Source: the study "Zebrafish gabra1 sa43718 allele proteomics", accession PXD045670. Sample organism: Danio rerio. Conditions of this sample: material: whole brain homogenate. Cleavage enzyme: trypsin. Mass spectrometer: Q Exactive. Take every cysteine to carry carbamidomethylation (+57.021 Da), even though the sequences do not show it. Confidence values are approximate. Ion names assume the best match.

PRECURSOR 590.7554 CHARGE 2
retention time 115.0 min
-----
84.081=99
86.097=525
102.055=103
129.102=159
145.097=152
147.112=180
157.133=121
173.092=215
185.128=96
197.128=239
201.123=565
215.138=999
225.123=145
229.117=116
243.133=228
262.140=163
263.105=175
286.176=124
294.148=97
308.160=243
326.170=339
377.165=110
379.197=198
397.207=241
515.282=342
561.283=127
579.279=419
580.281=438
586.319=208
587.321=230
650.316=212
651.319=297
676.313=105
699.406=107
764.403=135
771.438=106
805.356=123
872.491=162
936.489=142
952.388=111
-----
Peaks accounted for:
201.123,a2
86.097,imm. L/I
147.112,y1
262.140,y2
129.102,y1-H2O
561.283,y5
805.356,y7
229.117,b2
952.388,y8
377.165,y3
676.313,y6
102.055,imm. E
84.081,imm. K-NH3
Putative peptide: DIM[+15.9949]EDAIDDK - secure, 99%
Precursor error: -0.2 ppm; Bonds covered: 7 of 9; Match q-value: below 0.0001; Protein's organism: Danio rerio; Precursor neutral mass: 1179.496 Da; Stretches of unproven order: D1-I2, A6-I7